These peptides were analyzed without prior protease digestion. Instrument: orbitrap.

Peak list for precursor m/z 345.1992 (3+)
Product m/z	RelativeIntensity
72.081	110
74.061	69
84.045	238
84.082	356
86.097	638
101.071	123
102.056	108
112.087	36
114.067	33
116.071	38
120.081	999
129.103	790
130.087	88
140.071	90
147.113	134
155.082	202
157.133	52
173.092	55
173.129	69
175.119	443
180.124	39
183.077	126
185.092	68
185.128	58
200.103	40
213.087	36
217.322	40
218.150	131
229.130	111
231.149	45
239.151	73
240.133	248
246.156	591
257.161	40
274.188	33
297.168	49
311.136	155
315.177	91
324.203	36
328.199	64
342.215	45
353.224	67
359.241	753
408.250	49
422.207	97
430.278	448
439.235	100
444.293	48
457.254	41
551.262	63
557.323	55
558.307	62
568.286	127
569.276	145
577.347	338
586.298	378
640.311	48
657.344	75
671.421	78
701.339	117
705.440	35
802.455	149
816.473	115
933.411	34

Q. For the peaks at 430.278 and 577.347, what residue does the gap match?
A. They sit 147.069 apart, and that matches phenylalanine (F) (residue mass 147.068).

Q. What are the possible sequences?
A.
#1 EAQKFALAR [99%]

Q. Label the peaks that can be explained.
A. immonium F 120.081 | y3 359.241 | immonium L/I 86.097 | y2 246.156 | y4 430.278 | y1 175.119 | b5-18 586.298 | immonium K-17 84.082 | y5 577.347 | immonium E-18 84.045 | b3-18 311.136 | b2-18 183.077 | immonium Q 101.071 | y7-17 816.473 | y2-17 229.130 | a1 102.056 | b4-18 439.235 | y6^2+ 353.224 | int AQK 328.199 | int AL 185.128 | a2 173.092 | int AL-28 157.133 | y3-17 342.215 | int QK 257.161 | int AQ 200.103 | y3^2+ 180.124 | immonium R-17 112.087 | y6 705.440

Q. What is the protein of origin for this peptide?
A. Transmembrane protein 177 (TMEM177, Q53S58), residues 148 to 156.

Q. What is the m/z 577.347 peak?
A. m/z 577.347: y5, the last 5 residues (FALAR), charge 1+.

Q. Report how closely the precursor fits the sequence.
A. The theoretical value, m/z 345.1978, yields a relative error of +4.0 ppm.